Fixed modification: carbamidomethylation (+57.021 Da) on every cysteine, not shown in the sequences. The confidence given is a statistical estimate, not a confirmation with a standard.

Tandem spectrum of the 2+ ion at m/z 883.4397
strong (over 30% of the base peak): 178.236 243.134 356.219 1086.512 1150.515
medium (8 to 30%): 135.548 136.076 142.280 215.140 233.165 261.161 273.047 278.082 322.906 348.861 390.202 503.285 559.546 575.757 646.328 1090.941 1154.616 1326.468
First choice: LELFLPEDYPM[+15.9949]SAPK 90%
Precursor error: +0.2 ppm
Intensity explained: 70%
Bonds covered: 5 of 14
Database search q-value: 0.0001
Organism: Spodoptera frugiperda
Residues the ladder does not order: L1-E2, P6-Y9, P10-K15
Peaks accounted for: 646.33 y6, 1150.52 y10, 575.76 y10²⁺, 243.13 b2, 356.22 b3, 503.29 b4, 1086.51 y10-CH4SO, 215.14 a2, 233.17 LF-CO internal, 261.16 LF internal, 390.20 ELF internal, 136.08 imm(Y)

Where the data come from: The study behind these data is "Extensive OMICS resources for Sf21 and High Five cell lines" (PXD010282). The study covers Spodoptera frugiperda and Trichoplusia ni. Recorded for this sample: strain: High Five; material: cells; extract: tryptic peptides, high pH reversed-phase prefractionated; method: MaxQuant Andromeda peak list, HCD FTMS. Protein cleavage by trypsin. Where isotope peaks gave a fragment's charge, it was converted to its singly charged m/z.